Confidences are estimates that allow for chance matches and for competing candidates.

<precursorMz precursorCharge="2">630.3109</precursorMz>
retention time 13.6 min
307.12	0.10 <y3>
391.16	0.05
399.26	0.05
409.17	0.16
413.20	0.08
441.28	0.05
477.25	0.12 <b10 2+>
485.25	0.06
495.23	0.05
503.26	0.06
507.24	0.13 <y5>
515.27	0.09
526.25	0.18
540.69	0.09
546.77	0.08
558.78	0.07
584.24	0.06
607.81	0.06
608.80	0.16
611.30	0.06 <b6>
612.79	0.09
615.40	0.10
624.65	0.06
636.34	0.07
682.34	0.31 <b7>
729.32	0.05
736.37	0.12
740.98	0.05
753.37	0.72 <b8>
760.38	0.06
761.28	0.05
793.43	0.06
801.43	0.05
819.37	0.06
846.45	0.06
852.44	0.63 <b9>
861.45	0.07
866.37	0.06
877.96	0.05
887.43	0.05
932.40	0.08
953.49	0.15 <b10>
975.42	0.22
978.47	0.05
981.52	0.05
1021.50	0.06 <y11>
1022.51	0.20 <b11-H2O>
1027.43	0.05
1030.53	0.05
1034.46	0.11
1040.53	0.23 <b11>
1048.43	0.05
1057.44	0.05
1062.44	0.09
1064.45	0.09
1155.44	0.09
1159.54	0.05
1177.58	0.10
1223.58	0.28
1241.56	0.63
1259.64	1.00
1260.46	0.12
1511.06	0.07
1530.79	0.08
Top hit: THAAMVAAVTSSN, 0.99
Mods: none
Molecular formula: C51H86N16O19S
Explained intensity: 32%
Backbone bonds with an ion: 7 of 12
Protein: ATP synthase subunit delta (AM587_10006251, W2FNE0)
Position in protein: 157-169
Termini: one end was not made by the enzyme
Residues the ladder does not order: T1-H2, A3-V6, S12-N13

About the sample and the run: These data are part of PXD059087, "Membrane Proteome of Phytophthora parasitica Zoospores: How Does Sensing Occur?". The analysed material came from Phytophthora nicotianae. Recorded for this sample: material: zoospore flagella membrane fraction; time: zoospore stage; medium: V8 liquid medium, then 2% water agar for 7 days, zoospores released in water; extract: membrane-enriched (Mem-PER), SDS-PAGE gel band in-gel tryptic digest. Digestion enzyme: trypsin. These spectra were measured on timsTOF Pro.